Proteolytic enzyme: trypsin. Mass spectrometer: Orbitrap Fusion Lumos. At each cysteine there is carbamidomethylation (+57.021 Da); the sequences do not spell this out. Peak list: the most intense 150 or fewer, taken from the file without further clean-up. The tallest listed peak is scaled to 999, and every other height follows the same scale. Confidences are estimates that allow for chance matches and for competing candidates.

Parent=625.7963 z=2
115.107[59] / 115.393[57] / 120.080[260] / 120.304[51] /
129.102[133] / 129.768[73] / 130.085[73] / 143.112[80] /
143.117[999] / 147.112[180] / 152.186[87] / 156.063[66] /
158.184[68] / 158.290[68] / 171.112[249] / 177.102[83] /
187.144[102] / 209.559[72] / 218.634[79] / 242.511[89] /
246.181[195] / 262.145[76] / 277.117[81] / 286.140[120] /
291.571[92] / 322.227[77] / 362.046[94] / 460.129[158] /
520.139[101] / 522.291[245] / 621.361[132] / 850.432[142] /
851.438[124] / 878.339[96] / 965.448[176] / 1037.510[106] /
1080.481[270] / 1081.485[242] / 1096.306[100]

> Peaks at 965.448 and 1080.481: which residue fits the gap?
A residue mass of 115.027, that of aspartate (D), matches the observed gap of 115.033.

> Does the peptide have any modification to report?
No.

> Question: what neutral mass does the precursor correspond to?
The calculation (m/z − 1.00728) × 2 returns 1249.578 Da.

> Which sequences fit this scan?
GLDDNDVFEVK, probability 0.99

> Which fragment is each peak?
m/z 143.117: a2
m/z 1080.481: y9
m/z 120.080: immonium F
m/z 171.112: b2
m/z 522.291: y4
m/z 1081.485: y9 isotope
m/z 246.181: y2
m/z 147.112: y1
m/z 965.448: y8
m/z 460.129: int(DDND)
m/z 850.432: y7
m/z 129.102: y1-18
m/z 621.361: y5
m/z 851.438: y7 isotope
m/z 286.140: b3
m/z 277.117: int(FE)
m/z 130.085: y1-17

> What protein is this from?
Metallophosphoesterase (Fjoh_4929, A5FA43), residues 820 to 830.

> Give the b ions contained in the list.
b2 and b3.

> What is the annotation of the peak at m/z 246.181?
At m/z 246.181: y2, corresponding to the last 2 residues (VK), charge 1+.